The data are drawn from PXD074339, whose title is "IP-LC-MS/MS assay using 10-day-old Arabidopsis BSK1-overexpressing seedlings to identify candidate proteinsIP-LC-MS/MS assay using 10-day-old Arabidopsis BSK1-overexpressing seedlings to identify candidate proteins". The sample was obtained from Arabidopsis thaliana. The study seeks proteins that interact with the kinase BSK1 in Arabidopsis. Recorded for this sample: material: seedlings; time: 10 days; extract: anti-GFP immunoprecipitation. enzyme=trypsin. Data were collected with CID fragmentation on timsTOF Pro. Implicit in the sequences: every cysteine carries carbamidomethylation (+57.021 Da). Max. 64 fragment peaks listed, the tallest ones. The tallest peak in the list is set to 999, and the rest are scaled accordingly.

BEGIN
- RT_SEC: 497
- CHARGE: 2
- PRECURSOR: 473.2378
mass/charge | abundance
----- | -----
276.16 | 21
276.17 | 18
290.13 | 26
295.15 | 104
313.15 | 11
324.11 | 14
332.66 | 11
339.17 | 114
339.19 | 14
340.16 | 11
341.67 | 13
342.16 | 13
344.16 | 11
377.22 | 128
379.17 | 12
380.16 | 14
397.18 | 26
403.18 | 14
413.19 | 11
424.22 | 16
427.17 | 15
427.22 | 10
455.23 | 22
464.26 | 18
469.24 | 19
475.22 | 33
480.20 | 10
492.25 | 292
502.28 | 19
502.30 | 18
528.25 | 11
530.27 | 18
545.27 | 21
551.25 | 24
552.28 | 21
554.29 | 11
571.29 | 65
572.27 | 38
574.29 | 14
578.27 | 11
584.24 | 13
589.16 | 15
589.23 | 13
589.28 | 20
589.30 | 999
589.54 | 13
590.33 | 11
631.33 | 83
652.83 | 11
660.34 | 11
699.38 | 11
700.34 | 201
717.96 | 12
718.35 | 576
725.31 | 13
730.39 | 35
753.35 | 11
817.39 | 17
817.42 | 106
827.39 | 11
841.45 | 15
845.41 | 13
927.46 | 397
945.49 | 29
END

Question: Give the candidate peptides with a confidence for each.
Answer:
1) QVEPDTTR - 99%

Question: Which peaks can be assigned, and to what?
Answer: 276.17 (y2); 295.15 (y5++); 339.17 (b3-H2O); 377.22 (y3); 475.22 (y4-NH3); 492.25 (y4); 551.25 (b5-H2O); 571.29 (y5-H2O); 589.30 (y5); 700.34 (y6-H2O); 718.35 (y6); 753.35 (b7-H2O); 817.42 (y7)

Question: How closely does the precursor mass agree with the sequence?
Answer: The calculated value is m/z 473.2354, and the resulting error is +5.0 ppm.

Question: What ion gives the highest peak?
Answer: For m/z 589.30, the assignment is y5: the last 5 residues (PDTTR), charge 1+.